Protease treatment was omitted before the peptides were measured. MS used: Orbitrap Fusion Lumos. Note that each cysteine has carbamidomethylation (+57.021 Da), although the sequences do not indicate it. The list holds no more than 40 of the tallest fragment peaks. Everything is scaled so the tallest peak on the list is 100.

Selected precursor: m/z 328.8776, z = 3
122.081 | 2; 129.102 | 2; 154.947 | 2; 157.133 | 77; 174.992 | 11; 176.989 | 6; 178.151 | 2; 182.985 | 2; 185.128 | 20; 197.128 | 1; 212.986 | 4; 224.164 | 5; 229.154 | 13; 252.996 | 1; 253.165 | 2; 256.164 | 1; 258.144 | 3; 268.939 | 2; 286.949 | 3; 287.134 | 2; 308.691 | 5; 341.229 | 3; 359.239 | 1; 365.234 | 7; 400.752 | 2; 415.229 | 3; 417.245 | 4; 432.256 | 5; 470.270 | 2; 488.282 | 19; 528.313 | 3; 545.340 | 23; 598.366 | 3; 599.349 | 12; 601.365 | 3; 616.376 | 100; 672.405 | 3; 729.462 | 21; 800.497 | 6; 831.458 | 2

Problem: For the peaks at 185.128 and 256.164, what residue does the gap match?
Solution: Measured gap 71.036 versus residue mass 71.037: a match to alanine (A).

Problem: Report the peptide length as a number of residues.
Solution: Length: 9 residues.

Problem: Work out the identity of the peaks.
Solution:
432.256: y3
545.340: y4
616.376: y5
308.691: y5++
729.462: y6
365.234: y6++
800.497: y7
400.752: y7++
185.128: b2
256.164: b3
129.102: y1-H2O
258.144: y2-H2O
415.229: y3-NH3
528.313: y4-NH3
598.366: y5-H2O
599.349: y5-NH3
157.133: a2
341.229: ALR internal
470.270: ALRE internal

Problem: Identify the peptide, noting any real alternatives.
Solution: AIALALREK
Confidence in the match: confident

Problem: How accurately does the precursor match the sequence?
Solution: The theoretical m/z is 328.8782, which gives an error of -1.8 ppm.